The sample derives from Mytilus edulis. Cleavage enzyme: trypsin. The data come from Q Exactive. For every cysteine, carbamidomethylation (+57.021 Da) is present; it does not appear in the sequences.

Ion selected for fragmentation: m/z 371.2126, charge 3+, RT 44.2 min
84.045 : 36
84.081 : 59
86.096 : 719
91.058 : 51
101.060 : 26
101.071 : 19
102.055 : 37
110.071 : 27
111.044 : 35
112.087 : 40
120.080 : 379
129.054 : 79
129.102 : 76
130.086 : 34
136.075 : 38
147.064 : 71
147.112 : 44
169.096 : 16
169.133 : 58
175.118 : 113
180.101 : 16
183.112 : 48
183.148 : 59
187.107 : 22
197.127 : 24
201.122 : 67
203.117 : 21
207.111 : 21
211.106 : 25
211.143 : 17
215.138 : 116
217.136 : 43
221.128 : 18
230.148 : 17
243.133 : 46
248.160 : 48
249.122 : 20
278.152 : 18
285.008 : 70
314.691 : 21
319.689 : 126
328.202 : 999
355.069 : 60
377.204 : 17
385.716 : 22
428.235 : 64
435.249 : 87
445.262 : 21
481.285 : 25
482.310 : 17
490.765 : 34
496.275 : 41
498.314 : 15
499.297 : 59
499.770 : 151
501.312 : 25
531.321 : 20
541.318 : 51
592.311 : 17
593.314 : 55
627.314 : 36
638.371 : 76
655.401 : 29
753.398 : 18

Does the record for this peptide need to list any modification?
No.

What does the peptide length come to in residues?
Its length is 9 residues.

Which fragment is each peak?
175.118 is y1 +R, 445.262 is y3 +NR, 655.401 is y5 +PI, 328.202 is y5++, 385.716 is y6++ +D, 435.249 is y7++ +V, 499.770 is y8++ +E, 243.133 is b2 +IE, 428.235 is y3-NH3, 541.318 is y4-NH3, 638.371 is y5-NH3, 319.689 is y5-NH3++, 753.398 is y6-NH3, 377.204 is y6-NH3++, 490.765 is y8-H2O++, 215.138 is a2, 183.148 is internal PI-CO, 211.143 is internal PI, 481.285 is internal PINR, 84.045 is imm E-H2O, 86.096 is imm L/I, 102.055 is imm E, 112.087 is imm R-NH3

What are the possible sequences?
IEVDPINRR, probability 0.99

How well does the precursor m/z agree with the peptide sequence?
Theory gives m/z 371.2121; the error is then +1.3 ppm.

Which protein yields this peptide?
SRCR domain-containing protein (MEDL_61349, A0A8S3UZ69), residues 912 to 920; it is shared, with other genes numbering 1.

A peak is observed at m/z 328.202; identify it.
mz=328.202; ion=y5++; description=the last 5 residues (PINRR), charge 2+